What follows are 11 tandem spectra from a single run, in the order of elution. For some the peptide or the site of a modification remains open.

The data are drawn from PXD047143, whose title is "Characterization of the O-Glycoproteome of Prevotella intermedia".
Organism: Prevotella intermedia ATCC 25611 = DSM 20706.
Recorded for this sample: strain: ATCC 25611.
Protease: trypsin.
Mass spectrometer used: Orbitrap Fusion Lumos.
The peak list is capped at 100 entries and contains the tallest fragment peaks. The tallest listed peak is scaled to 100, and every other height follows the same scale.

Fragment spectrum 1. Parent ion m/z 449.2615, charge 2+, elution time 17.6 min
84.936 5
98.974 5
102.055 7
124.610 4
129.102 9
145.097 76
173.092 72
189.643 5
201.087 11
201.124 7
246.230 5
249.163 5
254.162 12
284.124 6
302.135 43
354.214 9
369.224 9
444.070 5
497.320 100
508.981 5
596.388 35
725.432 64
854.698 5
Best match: TAEVPRPK
Confidence in the match: highly likely, 90%
Other possibilities: none found
Assigned peaks: 497.320 is y4, 249.163 is y4^2+, 596.388 is y5, 725.432 is y6, 173.092 is b2, 302.135 is b3, 129.102 is y1-H2O, 354.214 is y6-H2O^2+, 284.124 is b3-H2O, 145.097 is a2, 201.087 is internal AE, 254.162 is internal PR, 102.055 is E immonium

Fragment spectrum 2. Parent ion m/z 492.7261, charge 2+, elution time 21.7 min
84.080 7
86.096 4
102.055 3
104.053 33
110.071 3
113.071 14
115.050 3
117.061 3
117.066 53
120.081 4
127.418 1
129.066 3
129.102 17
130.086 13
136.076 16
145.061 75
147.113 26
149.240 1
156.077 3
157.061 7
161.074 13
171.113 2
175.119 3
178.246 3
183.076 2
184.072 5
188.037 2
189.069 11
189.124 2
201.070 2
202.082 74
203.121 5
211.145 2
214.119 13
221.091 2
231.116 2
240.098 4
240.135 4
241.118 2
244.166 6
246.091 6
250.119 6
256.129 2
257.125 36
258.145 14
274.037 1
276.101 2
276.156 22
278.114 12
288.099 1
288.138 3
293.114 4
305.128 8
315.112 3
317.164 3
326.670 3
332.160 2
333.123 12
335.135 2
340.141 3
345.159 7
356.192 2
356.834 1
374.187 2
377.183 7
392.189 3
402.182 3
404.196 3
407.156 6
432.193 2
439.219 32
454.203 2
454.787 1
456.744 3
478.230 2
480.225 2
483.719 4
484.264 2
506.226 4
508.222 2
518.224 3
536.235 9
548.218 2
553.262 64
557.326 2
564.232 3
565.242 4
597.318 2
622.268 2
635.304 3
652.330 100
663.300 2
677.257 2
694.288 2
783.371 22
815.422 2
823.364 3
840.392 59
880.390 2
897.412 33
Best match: SGGMVNYEK
Confidence in the match: almost certain, 99%
Other possibilities: none found
Assigned peaks: 147.113 is y1, 276.156 is y2, 439.219 is y3, 553.262 is y4, 652.330 is y5, 326.670 is y5^2+, 783.371 is y6, 392.189 is y6^2+, 840.392 is y7, 897.412 is y8, 145.061 is b2, 202.082 is b3, 333.123 is b4, 432.193 is b5, 129.102 is y1-H2O, 130.086 is y1-NH3, 258.145 is y2-H2O, 536.235 is y4-NH3, 635.304 is y5-NH3, 823.364 is y7-NH3, 880.390 is y8-NH3, 184.072 is b3-H2O, 315.112 is b4-H2O, 117.066 is a2, 305.128 is a4, 404.196 is a5, 483.719 is precursor-H2O^2+, 115.050 is internal GG, 161.074 is internal GM-CO, 189.069 is internal GM, 203.121 is internal MV-CO, 214.119 is internal VN, 231.116 is internal MV, 246.091 is internal GGM, 250.119 is internal NY-CO, 278.114 is internal NY, 288.138 is internal GMV, 293.114 is internal YE, 345.159 is internal MVN, 377.183 is internal VNY, 402.182 is internal GMVN, 407.156 is internal NYE, 506.226 is internal VNYE, 508.222 is internal MVNY, 84.080 is K-NH3 immonium, 102.055 is E immonium, 104.053 is M immonium, 136.076 is Y immonium

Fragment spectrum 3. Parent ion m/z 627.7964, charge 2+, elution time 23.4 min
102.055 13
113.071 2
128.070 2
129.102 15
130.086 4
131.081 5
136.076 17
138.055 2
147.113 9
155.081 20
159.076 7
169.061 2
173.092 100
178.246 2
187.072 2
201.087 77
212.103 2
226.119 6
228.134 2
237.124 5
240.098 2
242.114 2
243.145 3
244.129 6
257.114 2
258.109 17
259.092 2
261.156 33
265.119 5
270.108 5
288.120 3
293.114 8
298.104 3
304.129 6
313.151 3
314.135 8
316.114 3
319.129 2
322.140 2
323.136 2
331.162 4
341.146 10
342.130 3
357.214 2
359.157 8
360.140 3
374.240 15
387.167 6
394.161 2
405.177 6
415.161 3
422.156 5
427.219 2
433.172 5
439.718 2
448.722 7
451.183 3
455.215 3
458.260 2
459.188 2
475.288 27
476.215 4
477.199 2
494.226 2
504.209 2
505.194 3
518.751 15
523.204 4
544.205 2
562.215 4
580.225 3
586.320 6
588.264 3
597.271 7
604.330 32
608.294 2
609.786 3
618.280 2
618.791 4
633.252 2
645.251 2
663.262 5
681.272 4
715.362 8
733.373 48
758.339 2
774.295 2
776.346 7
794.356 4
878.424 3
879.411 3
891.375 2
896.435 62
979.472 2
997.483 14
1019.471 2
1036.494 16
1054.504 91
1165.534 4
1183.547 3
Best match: AEGTYEETLNK
Confidence in the match: almost certain, 99%
Other possibilities: none found
Assigned peaks: 147.113 is y1, 261.156 is y2, 374.240 is y3, 475.288 is y4, 604.330 is y5, 733.373 is y6, 896.435 is y7, 448.722 is y7^2+, 997.483 is y8, 1054.504 is y9, 1183.547 is y10, 201.087 is b2, 258.109 is b3, 359.157 is b4, 129.102 is y1-H2O, 130.086 is y1-NH3, 243.145 is y2-H2O, 244.129 is y2-NH3, 357.214 is y3-NH3, 458.260 is y4-NH3, 586.320 is y5-H2O, 715.362 is y6-H2O, 878.424 is y7-H2O, 879.411 is y7-NH3, 439.718 is y7-H2O^2+, 979.472 is y8-H2O, 1036.494 is y9-H2O, 518.751 is y9-H2O^2+, 1165.534 is y10-H2O, 240.098 is b3-H2O, 341.146 is b4-H2O, 504.209 is b5-H2O, 633.252 is b6-H2O, 173.092 is a2, 331.162 is a4, 618.791 is precursor-H2O^2+, 131.081 is internal GT-CO, 159.076 is internal GT, 169.061 is internal EG-H2O, 187.072 is internal EG, 228.134 is internal LN, 237.124 is internal TY-CO, 259.092 is internal EE, 265.119 is internal TY, 270.108 is internal EGT-H2O, 288.120 is internal EGT, 293.114 is internal YE, 304.129 is internal GTY-H2O, 322.140 is internal GTY, 342.130 is internal EET-H2O, 360.140 is internal EET, 394.161 is internal TYE, 422.156 is internal YEE, 451.183 is internal EGTY, 523.204 is internal TYEE, 102.055 is E immonium, 136.076 is Y immonium

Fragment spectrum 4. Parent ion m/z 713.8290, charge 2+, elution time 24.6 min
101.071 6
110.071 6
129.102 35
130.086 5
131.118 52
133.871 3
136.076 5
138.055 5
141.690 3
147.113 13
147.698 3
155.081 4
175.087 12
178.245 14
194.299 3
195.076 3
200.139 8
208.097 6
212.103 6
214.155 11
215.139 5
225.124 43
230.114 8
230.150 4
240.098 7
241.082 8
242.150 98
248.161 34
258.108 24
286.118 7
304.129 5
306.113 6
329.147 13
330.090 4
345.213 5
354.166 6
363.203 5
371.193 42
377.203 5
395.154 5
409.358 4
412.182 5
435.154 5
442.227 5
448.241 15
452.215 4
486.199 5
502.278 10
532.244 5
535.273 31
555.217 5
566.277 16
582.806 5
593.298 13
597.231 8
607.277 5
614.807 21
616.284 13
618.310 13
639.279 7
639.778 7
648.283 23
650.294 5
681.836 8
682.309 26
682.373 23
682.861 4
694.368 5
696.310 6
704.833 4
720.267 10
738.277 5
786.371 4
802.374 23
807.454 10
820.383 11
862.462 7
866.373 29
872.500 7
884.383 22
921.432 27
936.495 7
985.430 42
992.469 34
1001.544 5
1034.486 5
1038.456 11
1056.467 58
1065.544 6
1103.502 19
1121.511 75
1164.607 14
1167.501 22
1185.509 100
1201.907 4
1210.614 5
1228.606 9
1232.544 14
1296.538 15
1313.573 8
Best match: QLEARVC(+57.02)EM(+15.99)M(+15.99)K
Confidence in the match: more likely than not, 65%
Other possibilities: LQERAVC(+57.02)EM(+15.99)M(+15.99)K (less likely, 5%)
Assigned peaks under the best match: 147.113 is y1, 985.430 is y7, 1056.467 is y8, 1185.509 is y9, 242.150 is b2, 371.193 is b3, 442.227 is b4, 129.102 is y1-H2O, 130.086 is y1-NH3, 230.150 is y2-CH4SO, 921.432 is y7-CH4SO, 992.469 is y8-CH4SO, 1038.456 is y8-H2O, 1121.511 is y9-CH4SO, 1167.501 is y9-H2O, 225.124 is b2-NH3, 354.166 is b3-NH3, 101.071 is a1, 214.155 is a2, 704.833 is precursor-H2O^2+
Likely also present: AKYEELKPM(+15.99)FR, 2+, precursor 714.37. Ions: 200.139 is b2, 363.203 is b3, 566.277 is y4, 694.368 is y5, 807.454 is y6, 936.495 is y7, 1065.544 is y8, 1228.606 is y9

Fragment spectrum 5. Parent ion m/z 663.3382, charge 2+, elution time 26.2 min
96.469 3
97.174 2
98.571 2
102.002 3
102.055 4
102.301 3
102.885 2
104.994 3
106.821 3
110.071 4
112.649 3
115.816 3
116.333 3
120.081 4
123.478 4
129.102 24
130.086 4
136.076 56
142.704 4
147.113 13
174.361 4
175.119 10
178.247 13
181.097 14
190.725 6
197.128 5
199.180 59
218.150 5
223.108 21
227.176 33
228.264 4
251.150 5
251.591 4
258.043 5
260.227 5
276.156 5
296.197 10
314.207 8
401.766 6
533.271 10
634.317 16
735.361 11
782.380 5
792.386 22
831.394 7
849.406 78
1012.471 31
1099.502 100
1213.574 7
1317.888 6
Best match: ILSYGGTTGTAER
Confidence in the match: almost certain, 99%
Other possibilities: none found
Assigned peaks: 175.119 is y1, 533.271 is y5, 634.317 is y6, 735.361 is y7, 792.386 is y8, 849.406 is y9, 1012.471 is y10, 1099.502 is y11, 227.176 is b2, 314.207 is b3, 831.394 is y9-H2O, 296.197 is b3-H2O, 199.180 is a2, 102.055 is E immonium, 136.076 is Y immonium

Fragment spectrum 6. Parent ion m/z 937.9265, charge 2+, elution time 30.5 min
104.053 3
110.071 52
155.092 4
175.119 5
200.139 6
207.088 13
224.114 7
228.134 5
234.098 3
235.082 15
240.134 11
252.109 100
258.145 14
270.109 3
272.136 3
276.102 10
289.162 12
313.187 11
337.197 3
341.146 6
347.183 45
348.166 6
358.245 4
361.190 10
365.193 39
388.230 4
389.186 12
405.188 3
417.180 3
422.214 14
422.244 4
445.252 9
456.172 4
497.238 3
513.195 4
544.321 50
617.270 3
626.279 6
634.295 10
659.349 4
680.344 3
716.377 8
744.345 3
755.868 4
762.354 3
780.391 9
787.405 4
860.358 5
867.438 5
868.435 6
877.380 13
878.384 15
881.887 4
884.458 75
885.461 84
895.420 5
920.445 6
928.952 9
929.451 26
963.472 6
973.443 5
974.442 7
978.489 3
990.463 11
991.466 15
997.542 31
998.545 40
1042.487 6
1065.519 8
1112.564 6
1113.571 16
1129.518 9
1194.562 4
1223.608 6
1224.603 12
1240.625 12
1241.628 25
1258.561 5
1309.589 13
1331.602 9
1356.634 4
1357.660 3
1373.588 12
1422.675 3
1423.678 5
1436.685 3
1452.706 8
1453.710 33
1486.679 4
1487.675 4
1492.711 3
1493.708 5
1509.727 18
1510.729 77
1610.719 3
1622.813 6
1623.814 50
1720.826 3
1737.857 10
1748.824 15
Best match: ISGMIDESFDTEQM(+15.99)KK
Confidence in the match: highly likely, 90%
Other possibilities: none found
Assigned peaks: 422.244 is y3, 780.391 is y6, 895.420 is y7, 1042.487 is y8, 1129.518 is y9, 1258.561 is y10, 1373.588 is y11, 1486.679 is y12, 258.145 is b3, 389.186 is b4, 358.245 is y3-CH4SO, 878.384 is y7-NH3, 978.489 is y8-CH4SO, 1065.519 is y9-CH4SO, 1194.562 is y10-CH4SO, 1309.589 is y11-CH4SO, 1422.675 is y12-CH4SO, 240.134 is b3-H2O, 361.190 is a4, 104.053 is M immonium, 1423.678 is y12-CH4SO M+1, 1487.675 is y12 M+1
Likely also present: HNIGPDQDIPAGDVGVGGR, 2+, precursor 937.46. Ions: 175.119 is y1, 252.109 is b2, 289.162 is y3, 365.193 is b3, 388.230 is y4, 422.214 is b4, 445.252 is y5, 544.321 is y6, 634.295 is b6, 659.349 is y7, 762.354 is b7, 787.405 is y9, 877.380 is b8, 884.458 is y10, 990.463 is b9, 997.542 is y11, 1112.564 is y12, 1240.625 is y13, 1452.706 is y15, 1509.727 is y16, 1622.813 is y17

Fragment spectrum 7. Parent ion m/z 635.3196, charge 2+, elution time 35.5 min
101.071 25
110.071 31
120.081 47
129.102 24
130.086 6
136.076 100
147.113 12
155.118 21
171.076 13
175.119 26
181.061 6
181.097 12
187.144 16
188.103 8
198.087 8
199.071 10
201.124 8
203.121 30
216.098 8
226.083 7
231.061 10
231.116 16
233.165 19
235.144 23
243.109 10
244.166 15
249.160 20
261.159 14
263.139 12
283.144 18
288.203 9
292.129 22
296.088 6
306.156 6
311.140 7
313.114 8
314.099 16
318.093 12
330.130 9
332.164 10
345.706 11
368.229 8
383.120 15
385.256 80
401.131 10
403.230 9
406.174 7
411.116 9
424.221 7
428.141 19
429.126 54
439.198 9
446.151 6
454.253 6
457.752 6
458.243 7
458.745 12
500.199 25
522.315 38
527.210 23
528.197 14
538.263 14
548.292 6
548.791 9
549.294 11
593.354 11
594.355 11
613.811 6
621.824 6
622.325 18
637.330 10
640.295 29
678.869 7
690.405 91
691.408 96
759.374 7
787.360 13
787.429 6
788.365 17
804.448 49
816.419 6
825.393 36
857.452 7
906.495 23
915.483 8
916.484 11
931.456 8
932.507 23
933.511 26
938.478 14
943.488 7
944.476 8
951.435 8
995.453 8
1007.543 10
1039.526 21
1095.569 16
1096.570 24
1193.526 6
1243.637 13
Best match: VMTLGMVNYNK
Confidence in the match: almost certain, 99%
Other possibilities: none found
Assigned peaks: 147.113 is y1, 261.159 is y2, 424.221 is y3, 538.263 is y4, 637.330 is y5, 825.393 is y7, 938.478 is y8, 1039.526 is y9, 231.116 is b2, 332.164 is b3, 129.102 is y1-H2O, 130.086 is y1-NH3, 203.121 is a2, 136.076 is Y immonium
Likely also present: QSDDVLFYQNPAHPLR, 3+, precursor 633.98. Ions: 175.119 is y1, 216.098 is b2, 288.203 is y2, 385.256 is y3, 446.151 is b4, 522.315 is y4, 593.354 is y5, 690.405 is y6, 804.448 is y7, 932.507 is y8, 1095.569 is y9

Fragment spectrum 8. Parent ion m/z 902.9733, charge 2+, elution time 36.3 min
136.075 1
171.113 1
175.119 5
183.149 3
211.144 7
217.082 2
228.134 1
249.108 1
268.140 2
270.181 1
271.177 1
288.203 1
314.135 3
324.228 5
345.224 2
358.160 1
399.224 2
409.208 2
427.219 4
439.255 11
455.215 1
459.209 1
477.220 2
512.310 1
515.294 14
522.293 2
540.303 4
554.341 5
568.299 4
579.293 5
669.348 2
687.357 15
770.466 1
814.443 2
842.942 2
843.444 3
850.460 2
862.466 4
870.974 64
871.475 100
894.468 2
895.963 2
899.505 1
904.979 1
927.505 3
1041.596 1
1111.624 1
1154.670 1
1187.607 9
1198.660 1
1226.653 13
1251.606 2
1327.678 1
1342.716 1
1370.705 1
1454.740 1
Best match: GLVQRPFELADGSM(+15.99)IR
Confidence in the match: highly likely, 90%
Other possibilities: none found
Assigned peaks: 175.119 is y1, 288.203 is y2, 579.293 is y5, 1251.606 is y11, 171.113 is b2, 270.181 is b3, 554.341 is b5, 927.505 is b8, 1111.624 is b10, 1226.653 is b11, 1370.705 is b13, 271.177 is y2-NH3, 515.294 is y5-CH4SO, 814.443 is y8-CH4SO, 1187.607 is y11-CH4SO, 899.505 is a8, 1198.660 is a11, 1342.716 is a13, 870.974 is precursor-CH4SO^2+, 894.468 is precursor-NH3^2+, 871.475 is precursor-CH4SO^2+ M+1

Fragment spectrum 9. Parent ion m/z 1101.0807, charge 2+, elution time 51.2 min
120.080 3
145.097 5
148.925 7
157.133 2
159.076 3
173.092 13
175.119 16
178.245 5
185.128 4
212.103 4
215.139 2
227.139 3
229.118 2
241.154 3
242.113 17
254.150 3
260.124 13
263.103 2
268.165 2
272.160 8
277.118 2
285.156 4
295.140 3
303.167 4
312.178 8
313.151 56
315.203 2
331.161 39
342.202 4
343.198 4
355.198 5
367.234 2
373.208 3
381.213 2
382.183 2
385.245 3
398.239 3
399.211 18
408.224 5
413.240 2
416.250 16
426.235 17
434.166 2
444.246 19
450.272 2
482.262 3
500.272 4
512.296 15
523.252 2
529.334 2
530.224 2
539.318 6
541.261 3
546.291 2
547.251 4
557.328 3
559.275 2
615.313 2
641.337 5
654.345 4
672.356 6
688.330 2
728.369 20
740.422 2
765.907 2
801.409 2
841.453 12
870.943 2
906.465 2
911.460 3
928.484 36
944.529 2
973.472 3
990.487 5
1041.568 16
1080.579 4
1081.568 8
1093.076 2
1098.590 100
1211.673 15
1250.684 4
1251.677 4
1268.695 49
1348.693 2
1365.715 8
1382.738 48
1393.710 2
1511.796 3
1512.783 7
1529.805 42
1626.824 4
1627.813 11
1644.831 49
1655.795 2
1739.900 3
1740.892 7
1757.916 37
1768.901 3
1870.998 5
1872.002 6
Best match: TASAILDFNGIGLSLSEISHR
Confidence in the match: almost certain, 99%
Other possibilities: none found
Taxon: Prevotella intermedia
Assigned peaks: 175.119 is y1, 312.178 is y2, 399.211 is y3, 512.296 is y4, 641.337 is y5, 728.369 is y6, 841.453 is y7, 928.484 is y8, 1041.568 is y9, 1098.590 is y10, 1211.673 is y11, 1268.695 is y12, 1382.738 is y13, 1529.805 is y14, 1644.831 is y15, 1757.916 is y16, 1870.998 is y17, 173.092 is b2, 260.124 is b3, 331.161 is b4, 444.246 is b5, 557.328 is b6, 672.356 is b7, 990.487 is b10, 382.183 is y3-NH3, 911.460 is y8-NH3, 1080.579 is y10-H2O, 1081.568 is y10-NH3, 1250.684 is y12-H2O, 1251.677 is y12-NH3, 1365.715 is y13-NH3, 1511.796 is y14-H2O, 1512.783 is y14-NH3, 1626.824 is y15-H2O, 1627.813 is y15-NH3, 1739.900 is y16-H2O, 1740.892 is y16-NH3, 870.943 is y16-NH3^2+, 242.113 is b3-H2O, 313.151 is b4-H2O, 426.235 is b5-H2O, 539.318 is b6-H2O, 654.345 is b7-H2O, 801.409 is b8-H2O, 145.097 is a2, 303.167 is a4, 416.250 is a5, 529.334 is a6, 157.133 is internal AI-CO, 159.076 is internal AS, 185.128 is internal AI, 229.118 is internal LD, 254.150 is internal SAI-H2O, 263.103 is internal DF, 272.160 is internal SAI, 285.156 is internal NGI, 342.202 is internal ILD, 343.198 is internal ASAI, 385.245 is internal SAIL, 413.240 is internal AILD, 434.166 is internal DFNG, 120.080 is F immonium, 1872.002 is y17 M+1

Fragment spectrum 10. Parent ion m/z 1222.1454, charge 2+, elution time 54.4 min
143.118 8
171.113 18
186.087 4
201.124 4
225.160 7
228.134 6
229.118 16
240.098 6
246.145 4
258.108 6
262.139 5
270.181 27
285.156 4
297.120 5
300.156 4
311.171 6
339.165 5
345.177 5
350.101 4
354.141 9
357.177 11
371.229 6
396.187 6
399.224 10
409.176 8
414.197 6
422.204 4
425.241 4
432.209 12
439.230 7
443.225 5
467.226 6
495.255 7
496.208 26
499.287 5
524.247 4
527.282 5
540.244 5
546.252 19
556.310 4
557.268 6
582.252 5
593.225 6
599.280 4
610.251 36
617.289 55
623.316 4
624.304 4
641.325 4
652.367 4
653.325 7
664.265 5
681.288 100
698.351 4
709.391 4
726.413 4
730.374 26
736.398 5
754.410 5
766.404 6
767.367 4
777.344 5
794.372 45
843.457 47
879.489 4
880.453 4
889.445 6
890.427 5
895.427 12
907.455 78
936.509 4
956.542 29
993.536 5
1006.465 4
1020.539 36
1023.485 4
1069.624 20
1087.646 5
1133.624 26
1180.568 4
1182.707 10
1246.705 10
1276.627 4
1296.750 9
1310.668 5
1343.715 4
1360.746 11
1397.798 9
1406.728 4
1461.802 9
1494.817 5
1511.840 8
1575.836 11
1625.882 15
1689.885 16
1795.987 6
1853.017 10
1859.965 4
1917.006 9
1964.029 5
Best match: GIVEQGGLNNTNLLILIANSM(+15.99)DK
Confidence in the match: almost certain, 99%
Other possibilities: none found
Assigned peaks: 262.139 is y2, 409.176 is y3, 496.208 is y4, 610.251 is y5, 681.288 is y6, 794.372 is y7, 907.455 is y8, 1020.539 is y9, 1133.624 is y10, 1246.705 is y11, 1360.746 is y12, 1461.802 is y13, 1575.836 is y14, 1689.885 is y15, 1917.006 is y18, 171.113 is b2, 270.181 is b3, 399.224 is b4, 527.282 is b5, 641.325 is b7, 754.410 is b8, 1310.668 is b13, 345.177 is y3-CH4SO, 432.209 is y4-CH4SO, 546.252 is y5-CH4SO, 593.225 is y5-NH3, 617.289 is y6-CH4SO, 664.265 is y6-NH3, 730.374 is y7-CH4SO, 777.344 is y7-NH3, 843.457 is y8-CH4SO, 889.445 is y8-H2O, 890.427 is y8-NH3, 956.542 is y9-CH4SO, 1069.624 is y10-CH4SO, 1182.707 is y11-CH4SO, 1296.750 is y12-CH4SO, 1343.715 is y12-NH3, 1397.798 is y13-CH4SO, 1511.840 is y14-CH4SO, 1625.882 is y15-CH4SO, 1795.987 is y17-CH4SO, 1853.017 is y18-CH4SO, 623.316 is b7-H2O, 624.304 is b7-NH3, 736.398 is b8-H2O, 1180.568 is b12-NH3, 1406.728 is b14-NH3, 143.118 is a2, 371.229 is a4, 499.287 is a5, 726.413 is a8, 186.087 is internal QG, 201.124 is internal VE-CO, 228.134 is internal LN, 229.118 is internal VE, 240.098 is internal EQ-H2O, 258.108 is internal EQ, 285.156 is internal GLN, 339.165 is internal VEQ-H2O, 350.101 is internal SM(+15.99)D, 357.177 is internal VEQ, 414.197 is internal VEQG, 443.225 is internal LNNT

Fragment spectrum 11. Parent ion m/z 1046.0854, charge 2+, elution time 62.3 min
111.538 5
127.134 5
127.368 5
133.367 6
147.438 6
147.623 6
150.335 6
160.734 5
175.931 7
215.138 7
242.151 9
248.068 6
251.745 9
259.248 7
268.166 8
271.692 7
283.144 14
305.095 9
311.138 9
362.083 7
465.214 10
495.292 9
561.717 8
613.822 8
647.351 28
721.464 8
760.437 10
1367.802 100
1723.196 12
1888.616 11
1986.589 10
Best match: YFATLQPGINIIIPFIDR
Confidence in the match: about even, 60%
Other possibilities: none found
Assigned peaks: 647.351 is y5, 760.437 is y6, 1367.802 is y12, 311.138 is b2, 465.214 is b4-H2O, 283.144 is a2, 215.138 is internal TL, 242.151 is internal LQ, 268.166 is internal PGI, 495.292 is internal PGINI